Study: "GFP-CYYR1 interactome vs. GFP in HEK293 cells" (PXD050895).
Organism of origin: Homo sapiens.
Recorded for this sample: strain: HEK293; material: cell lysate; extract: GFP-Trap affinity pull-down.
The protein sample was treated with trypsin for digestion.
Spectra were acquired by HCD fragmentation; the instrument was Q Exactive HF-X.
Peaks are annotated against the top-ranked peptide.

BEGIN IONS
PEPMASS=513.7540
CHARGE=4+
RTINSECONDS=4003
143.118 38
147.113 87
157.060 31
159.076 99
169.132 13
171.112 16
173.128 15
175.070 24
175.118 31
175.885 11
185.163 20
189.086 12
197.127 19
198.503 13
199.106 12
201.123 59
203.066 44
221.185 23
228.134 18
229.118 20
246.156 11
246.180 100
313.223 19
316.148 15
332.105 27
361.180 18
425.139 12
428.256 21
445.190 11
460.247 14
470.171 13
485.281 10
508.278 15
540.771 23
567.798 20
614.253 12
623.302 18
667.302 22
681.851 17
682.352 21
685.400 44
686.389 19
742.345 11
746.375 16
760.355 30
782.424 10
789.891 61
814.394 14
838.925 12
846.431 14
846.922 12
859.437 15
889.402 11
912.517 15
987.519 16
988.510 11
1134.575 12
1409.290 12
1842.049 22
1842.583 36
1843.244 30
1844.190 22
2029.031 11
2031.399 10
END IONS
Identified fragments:
147.113: y1+ +K
246.180: y2+ +V
508.278: y4+ +FD
623.302: y5+ +D
760.355: y6+ +H
859.437: y7+ +V
987.519: y8+ +K
1134.575: y9+ +F
567.798: y9++
681.851: y11++ +DL
746.375: y12++ +E
789.891: y13++ +S
846.431: y14++ +L
159.076: b2+ +SA
742.345: y6-H2O+
316.148: internal SDL
332.105: internal SED
445.190: internal DLSE
682.352: y11++ isotope
Best hit: SASDLSEDLFKVHDFDVK
Reliability: 99%
Molecular formula: C91H138N22O32 | Monoisotopic mass: 2050.9848 Da | Precursor error: +1.0 ppm | Intensity explained: 41% | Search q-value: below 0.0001 | Protein match: RNA polymerase-associated protein RTF1 homolog (RTF1, Q92541) | Location: 650-667 | Protein's organism: Homo sapiens | Measured neutral mass: 2050.987 Da | Stretches of unproven order: S1-A2, S3-D4, D8-L9, F15-D16